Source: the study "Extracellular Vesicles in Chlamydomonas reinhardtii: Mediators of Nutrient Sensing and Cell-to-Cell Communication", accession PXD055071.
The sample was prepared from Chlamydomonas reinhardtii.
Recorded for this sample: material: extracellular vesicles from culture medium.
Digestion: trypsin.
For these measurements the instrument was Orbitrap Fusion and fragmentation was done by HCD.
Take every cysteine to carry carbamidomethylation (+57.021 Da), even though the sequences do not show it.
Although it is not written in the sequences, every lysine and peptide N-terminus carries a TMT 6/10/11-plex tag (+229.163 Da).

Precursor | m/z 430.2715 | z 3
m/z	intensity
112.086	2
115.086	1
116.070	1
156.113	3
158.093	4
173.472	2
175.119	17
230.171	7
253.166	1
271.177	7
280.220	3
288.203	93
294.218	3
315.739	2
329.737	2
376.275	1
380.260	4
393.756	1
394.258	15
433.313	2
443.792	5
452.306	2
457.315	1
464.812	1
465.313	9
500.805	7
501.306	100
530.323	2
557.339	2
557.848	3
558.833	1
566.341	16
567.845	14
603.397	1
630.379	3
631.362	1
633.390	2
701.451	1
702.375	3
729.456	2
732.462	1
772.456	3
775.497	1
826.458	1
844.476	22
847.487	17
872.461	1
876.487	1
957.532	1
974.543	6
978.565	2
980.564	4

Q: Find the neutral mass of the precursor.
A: 1287.793 Da, found by subtracting 1.00728 from the m/z and multiplying the difference by 3.

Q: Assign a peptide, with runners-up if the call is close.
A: KAEVDLR
Confidence: high, 98%

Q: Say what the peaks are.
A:
175.119: y1+
288.203: y2+
702.375: y6+
294.218: b1++
329.737: b2++
394.258: b3++
443.792: b4++
501.306: b5++
557.848: b6++
158.093: y1-NH3+
271.177: y2-NH3+
112.086: imm(R-NH3)
230.171: whole tag

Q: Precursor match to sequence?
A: Referenced to the computed m/z of 430.2712, the error is +0.8 ppm.

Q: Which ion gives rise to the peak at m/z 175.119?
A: m/z 175.119: y1+, the last residue (R), charge 1+.